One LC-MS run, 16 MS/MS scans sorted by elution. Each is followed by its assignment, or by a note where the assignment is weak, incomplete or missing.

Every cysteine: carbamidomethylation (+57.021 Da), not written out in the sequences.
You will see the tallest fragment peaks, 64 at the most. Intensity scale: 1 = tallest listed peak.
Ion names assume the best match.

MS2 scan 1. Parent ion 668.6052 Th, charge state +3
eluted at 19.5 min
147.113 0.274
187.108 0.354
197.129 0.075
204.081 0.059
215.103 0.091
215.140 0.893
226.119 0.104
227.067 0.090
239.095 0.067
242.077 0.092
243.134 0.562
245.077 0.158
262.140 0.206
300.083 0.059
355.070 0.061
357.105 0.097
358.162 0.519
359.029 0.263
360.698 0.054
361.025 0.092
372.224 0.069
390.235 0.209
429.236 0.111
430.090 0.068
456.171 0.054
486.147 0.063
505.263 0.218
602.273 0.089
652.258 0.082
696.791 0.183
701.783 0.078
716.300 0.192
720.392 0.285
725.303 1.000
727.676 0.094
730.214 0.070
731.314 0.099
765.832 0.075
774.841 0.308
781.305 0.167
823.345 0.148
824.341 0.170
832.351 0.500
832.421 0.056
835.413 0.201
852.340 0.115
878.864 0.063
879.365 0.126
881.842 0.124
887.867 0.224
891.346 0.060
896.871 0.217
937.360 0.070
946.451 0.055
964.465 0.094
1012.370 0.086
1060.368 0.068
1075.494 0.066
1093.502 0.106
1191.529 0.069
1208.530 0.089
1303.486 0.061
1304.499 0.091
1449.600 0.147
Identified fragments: no ion series assigned
Top hit: unknown
Neutral mass: 2002.794 Da
A peptide near this m/z would explain some peaks: LCRGDECTCAEEDCTK/3 at m/z 668.59, with 147.11 = y1, 602.27 = b5, 652.26 = y5, 731.31 = b6, 781.31 = y6, 852.34 = y7, 891.35 = b7, 1012.37 = y8

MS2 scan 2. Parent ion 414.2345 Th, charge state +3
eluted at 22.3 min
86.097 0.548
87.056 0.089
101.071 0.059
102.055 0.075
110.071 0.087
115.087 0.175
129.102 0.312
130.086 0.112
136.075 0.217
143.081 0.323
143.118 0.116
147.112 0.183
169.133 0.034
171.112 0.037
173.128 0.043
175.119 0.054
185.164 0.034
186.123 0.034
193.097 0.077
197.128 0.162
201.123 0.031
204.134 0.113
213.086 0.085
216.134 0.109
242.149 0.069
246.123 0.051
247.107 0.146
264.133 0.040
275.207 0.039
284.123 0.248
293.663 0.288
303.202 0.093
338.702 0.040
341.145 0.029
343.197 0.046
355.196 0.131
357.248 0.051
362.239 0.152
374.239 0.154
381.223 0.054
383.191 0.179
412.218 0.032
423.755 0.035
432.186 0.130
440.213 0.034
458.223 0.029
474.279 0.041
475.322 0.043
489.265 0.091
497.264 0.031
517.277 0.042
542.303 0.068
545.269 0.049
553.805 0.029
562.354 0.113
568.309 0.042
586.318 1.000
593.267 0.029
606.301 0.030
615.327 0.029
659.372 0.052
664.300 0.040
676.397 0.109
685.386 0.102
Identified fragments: 102.06 = E immonium, 129.10 = y1-H2O, 130.09 = y1-NH3, 147.11 = y1, 275.21 = y2, 497.26 = b5, 568.31 = b6
Top hit: SPSPKAETPAKK, possible
Neutral mass: 1239.682 Da

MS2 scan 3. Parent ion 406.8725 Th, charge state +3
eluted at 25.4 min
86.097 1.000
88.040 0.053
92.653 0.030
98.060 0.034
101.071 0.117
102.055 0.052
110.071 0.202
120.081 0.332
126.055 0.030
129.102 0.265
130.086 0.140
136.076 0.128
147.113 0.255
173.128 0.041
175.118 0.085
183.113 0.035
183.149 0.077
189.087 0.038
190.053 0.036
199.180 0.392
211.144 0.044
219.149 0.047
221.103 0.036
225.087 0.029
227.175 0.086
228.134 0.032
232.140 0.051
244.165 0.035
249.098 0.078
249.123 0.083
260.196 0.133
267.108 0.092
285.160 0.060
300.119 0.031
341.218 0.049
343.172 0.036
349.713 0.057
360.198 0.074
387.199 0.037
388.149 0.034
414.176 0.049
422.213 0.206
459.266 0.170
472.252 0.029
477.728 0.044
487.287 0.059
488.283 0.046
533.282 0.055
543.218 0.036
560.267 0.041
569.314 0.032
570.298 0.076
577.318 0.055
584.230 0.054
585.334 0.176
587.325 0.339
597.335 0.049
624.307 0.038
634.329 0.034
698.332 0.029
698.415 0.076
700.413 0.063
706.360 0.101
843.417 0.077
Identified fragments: no ion series assigned
Top hit: none found
Neutral mass: 1217.596 Da

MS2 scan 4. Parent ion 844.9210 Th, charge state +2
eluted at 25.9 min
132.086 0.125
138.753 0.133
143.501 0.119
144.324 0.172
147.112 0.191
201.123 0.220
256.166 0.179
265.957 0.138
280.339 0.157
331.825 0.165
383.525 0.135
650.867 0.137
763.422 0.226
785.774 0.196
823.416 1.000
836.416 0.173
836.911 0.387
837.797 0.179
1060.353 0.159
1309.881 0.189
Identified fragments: no ion series assigned
Top hit: unidentified
Neutral mass: 1687.827 Da

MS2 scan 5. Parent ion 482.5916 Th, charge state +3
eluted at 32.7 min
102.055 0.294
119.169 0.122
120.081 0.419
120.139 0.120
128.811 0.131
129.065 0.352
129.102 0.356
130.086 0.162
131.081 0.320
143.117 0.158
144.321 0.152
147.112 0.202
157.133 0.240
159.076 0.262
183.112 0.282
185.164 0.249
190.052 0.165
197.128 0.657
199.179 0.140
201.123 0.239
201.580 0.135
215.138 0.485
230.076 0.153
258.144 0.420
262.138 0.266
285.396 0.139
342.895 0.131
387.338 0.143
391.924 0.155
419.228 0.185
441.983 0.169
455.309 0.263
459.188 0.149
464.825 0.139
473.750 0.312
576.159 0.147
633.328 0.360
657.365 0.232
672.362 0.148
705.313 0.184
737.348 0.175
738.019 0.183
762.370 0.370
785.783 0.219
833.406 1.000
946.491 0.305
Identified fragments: 129.10 = y1-H2O, 130.09 = y1-NH3, 131.08 = y2 2+, 147.11 = y1, 183.11 = b2-H2O, 201.12 = b2, 473.75 = y9 2+, 946.49 = y9
Top hit: TVADIQGGDVKTNK, likely
Neutral mass: 1444.753 Da

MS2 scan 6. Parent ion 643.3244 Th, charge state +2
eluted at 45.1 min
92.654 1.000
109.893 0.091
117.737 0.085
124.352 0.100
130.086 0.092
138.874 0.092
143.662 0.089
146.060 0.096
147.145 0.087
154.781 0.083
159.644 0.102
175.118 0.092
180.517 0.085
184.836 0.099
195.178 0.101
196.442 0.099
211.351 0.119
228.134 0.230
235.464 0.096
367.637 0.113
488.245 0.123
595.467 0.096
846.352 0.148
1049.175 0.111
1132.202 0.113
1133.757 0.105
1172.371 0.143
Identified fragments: 175.12 = y1, 228.13 = b2, 488.25 = y4, 846.35 = y7
Top hit: LNLVDDQPSER, probable
Formula: C53H88N16O21 | Mass error: +2.5 ppm | Intensity explained: 16% | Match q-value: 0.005 | Neutral mass: 1284.634 Da

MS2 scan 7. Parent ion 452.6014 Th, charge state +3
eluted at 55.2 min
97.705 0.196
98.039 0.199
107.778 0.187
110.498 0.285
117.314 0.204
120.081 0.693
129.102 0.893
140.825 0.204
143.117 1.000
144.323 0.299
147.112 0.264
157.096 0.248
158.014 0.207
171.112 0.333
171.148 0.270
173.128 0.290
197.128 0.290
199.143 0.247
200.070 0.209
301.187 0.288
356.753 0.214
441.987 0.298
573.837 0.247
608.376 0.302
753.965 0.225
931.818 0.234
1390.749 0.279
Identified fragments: no ion series assigned
Top hit: no confident match
Neutral mass: 1354.782 Da

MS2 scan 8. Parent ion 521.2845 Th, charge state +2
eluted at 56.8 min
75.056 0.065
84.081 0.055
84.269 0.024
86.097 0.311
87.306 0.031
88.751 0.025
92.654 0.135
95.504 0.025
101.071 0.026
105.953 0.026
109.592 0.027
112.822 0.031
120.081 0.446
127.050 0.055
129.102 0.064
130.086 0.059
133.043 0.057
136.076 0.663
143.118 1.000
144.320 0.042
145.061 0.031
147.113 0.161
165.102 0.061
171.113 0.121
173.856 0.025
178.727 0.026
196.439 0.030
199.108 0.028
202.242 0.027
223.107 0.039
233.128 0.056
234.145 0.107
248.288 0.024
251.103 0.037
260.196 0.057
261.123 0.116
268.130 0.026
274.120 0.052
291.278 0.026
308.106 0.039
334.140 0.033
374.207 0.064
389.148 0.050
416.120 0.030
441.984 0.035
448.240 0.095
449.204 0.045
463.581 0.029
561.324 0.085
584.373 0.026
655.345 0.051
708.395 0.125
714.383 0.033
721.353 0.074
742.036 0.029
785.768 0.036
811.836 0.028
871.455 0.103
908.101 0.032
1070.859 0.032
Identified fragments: no ion series assigned
Top hit: no peptide assigned
Neutral mass: 1040.554 Da

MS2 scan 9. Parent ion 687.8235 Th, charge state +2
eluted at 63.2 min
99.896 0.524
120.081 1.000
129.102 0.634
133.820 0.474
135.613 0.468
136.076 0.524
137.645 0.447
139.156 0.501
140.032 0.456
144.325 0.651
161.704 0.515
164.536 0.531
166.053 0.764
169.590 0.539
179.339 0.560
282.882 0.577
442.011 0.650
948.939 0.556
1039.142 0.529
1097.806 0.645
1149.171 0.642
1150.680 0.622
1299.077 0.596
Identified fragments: no ion series assigned
Top hit: unidentified
Neutral mass: 1373.632 Da

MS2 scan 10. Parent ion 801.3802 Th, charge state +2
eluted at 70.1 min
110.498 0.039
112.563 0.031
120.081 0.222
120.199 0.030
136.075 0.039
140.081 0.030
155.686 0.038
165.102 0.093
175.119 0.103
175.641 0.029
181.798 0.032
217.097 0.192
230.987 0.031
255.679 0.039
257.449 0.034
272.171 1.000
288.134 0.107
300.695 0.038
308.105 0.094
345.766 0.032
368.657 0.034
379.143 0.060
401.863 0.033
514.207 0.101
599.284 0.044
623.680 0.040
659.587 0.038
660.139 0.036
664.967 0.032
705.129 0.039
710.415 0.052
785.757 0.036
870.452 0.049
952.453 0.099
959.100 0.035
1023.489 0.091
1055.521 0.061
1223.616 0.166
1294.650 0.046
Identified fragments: no ion series assigned
Top hit: unassigned
Neutral mass: 1600.746 Da

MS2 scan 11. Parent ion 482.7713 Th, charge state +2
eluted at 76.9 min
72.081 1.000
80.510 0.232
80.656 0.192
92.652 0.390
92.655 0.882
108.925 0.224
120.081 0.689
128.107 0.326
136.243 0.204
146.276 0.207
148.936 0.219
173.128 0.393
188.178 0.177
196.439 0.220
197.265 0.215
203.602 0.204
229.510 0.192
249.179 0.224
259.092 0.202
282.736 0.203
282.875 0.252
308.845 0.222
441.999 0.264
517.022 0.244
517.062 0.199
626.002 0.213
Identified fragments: no ion series assigned
Top hit: not identified
Neutral mass: 963.528 Da

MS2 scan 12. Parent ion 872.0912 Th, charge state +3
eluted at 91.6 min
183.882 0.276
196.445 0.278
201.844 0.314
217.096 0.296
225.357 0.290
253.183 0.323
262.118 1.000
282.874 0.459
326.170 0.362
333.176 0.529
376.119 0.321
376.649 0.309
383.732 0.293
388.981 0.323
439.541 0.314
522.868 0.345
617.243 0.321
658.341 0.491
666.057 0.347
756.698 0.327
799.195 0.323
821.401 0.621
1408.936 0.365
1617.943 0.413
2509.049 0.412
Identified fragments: no ion series assigned
Top hit: no reliable match
Neutral mass: 2613.252 Da

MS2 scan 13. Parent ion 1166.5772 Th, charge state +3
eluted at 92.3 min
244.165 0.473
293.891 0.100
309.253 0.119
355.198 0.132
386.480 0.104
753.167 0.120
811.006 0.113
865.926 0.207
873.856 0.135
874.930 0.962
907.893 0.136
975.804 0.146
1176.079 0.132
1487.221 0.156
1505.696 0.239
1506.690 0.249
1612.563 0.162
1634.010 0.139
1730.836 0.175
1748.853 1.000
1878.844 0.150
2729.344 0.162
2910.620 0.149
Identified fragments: no ion series assigned
Top hit: no reliable match
Neutral mass: 3496.710 Da

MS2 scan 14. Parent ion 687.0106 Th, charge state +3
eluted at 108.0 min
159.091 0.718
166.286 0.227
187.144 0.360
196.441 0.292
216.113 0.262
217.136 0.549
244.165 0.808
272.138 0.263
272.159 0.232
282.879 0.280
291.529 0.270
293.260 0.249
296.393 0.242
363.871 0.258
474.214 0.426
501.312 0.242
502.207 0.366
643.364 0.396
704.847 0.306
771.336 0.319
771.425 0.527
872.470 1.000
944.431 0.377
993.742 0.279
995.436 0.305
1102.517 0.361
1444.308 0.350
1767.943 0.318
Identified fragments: no ion series assigned
Top hit: not identified
Neutral mass: 2058.010 Da

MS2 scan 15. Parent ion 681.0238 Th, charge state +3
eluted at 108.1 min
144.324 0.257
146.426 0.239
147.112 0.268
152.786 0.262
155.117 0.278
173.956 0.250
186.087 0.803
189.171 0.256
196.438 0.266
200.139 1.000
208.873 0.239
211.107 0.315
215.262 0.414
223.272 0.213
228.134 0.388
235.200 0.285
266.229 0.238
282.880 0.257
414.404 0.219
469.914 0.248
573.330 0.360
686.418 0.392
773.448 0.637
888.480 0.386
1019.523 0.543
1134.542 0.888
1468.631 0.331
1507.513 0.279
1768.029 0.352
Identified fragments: no ion series assigned
Top hit: none found
Neutral mass: 2040.050 Da

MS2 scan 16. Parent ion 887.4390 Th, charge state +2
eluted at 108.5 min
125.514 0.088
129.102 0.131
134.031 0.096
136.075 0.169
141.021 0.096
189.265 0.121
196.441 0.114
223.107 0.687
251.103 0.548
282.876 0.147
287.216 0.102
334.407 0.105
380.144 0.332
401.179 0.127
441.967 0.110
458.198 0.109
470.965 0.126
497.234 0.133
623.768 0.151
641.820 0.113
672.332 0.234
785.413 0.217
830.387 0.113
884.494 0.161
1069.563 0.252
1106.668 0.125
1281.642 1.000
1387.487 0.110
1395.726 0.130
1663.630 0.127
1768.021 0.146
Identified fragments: no ion series assigned
Top hit: unassigned
Neutral mass: 1772.863 Da

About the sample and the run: Sample organism: Sparus aurata. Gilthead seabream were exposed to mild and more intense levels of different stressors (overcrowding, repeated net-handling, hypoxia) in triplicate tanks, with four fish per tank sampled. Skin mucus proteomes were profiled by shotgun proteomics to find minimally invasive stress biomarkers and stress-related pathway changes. Proteolysis was carried out with trypsin. The data come from Q Exactive.